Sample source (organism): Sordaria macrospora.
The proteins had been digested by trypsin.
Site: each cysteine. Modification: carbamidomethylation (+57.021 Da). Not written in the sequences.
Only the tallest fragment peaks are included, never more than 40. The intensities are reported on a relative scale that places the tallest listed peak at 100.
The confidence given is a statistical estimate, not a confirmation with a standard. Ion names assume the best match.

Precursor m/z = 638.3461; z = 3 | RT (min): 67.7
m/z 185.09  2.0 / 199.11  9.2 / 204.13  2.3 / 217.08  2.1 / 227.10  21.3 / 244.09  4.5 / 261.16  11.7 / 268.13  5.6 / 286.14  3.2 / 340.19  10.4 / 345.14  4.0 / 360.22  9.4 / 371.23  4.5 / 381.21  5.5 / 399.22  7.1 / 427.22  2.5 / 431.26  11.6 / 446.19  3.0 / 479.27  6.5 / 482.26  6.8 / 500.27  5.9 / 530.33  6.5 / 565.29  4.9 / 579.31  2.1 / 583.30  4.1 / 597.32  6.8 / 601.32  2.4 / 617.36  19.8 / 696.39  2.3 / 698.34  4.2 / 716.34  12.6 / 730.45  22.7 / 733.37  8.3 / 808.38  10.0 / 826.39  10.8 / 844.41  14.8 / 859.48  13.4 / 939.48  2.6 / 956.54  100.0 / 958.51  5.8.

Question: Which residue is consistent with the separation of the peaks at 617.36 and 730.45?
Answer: The spacing of 113.09 matches leucine or isoleucine (L/I), whose residue mass is 113.08.

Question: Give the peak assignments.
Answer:
- y2, 204.13
- y3, 261.16
- y4, 360.22
- y5, 431.26
- y6, 530.33
- y7, 617.36
- y8, 730.45
- y9, 859.48
- y10, 956.54
- b2, 185.09
- b3, 286.14
- b4, 399.22
- b5, 500.27
- b6, 601.32
- b7, 716.34
- b8, 844.41
- b3-H2O, 268.13
- b4-H2O, 381.21
- b5-H2O, 482.26
- b6-H2O, 583.30
- b7-H2O, 698.34
- b8-H2O, 826.39
- b9-H2O, 939.48
- a4, 371.23
- int(PE-CO), 199.11
- int(TD), 217.08
- int(PE), 227.10
- int(DQ), 244.09
- int(LPE), 340.19
- int(TDQ), 345.14
- int(PELS), 427.22
- int(TTDQ), 446.19
- int(PELSVA), 597.32

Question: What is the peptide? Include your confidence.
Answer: {"PSTITTDQLPELSVAVGGK": 0.99}

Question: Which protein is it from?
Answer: Peptidase A1 domain-containing protein (SMACR_07843, A0A8S8ZLD4), residues 369 to 387.

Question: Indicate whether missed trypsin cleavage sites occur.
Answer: It has none.

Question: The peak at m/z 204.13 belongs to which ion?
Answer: m/z 204.13, ion y2, the last 2 residues (GK), charge 1+.